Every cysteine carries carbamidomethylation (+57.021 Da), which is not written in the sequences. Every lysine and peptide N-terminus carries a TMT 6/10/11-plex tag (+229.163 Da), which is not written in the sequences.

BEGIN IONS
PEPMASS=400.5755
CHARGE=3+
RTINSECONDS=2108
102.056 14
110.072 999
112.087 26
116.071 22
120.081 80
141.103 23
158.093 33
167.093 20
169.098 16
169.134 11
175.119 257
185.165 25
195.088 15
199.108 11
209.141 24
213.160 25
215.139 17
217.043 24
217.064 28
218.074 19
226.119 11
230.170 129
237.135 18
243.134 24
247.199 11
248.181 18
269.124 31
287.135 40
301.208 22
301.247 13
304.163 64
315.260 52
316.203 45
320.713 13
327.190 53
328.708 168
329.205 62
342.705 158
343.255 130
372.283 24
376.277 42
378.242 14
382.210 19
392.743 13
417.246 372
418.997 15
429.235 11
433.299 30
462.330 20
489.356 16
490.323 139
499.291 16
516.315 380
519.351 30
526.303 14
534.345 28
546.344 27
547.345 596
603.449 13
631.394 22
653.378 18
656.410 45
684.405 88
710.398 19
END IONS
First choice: LFGHVLER
Confidence in the match: 99%
Runners-up: n/a
Monoisotopic mass: 1198.7025 Da
Mass error: +1.8 ppm
Intensity explained: 83%
Cleavages seen: 7 of 7
Protein match: Endoplasmic reticulum protein SC65 (P3h4, Q64375)
Species: Rattus norvegicus
Order not fixed by the main ion series: none
Marked peaks: imm(E) at 102.056 | imm(H) at 110.072 | imm(R-NH3) at 112.087 | imm(F) at 120.081 | y1-NH3 at 158.093 | GH-CO internal at 167.093 | y1 at 175.119 | VL-CO internal at 185.165 | GH internal at 195.088 | HV-CO internal at 209.141 | VL internal at 213.160 | LE-CO internal at 215.139 | tag ion at 230.170 | HV internal at 237.135 | LE internal at 243.134 | y2-NH3 at 287.135 | y2 at 304.163 | a1 at 315.260 | y5 2+ at 327.190 | b4 2+ at 342.705 | b1 at 343.255 | y3 at 417.246 | y7 2+ at 429.235 | a2 at 462.330 | b2 at 490.323 | y4-NH3 at 499.291 | y4 at 516.315 | a3 at 519.351 | b3 at 547.345 | y5 at 653.378 | a4 at 656.410 | b4 at 684.405 | y6 at 710.398

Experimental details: Sample source (organism): Rattus norvegicus. Conditions of this sample: material: adenohypophysis; multiplexed conditions: negative control and GnRH (gonadorelin) treated. The proteins were cleaved with trypsin. Run on Q Exactive HF, fragmented with HCD.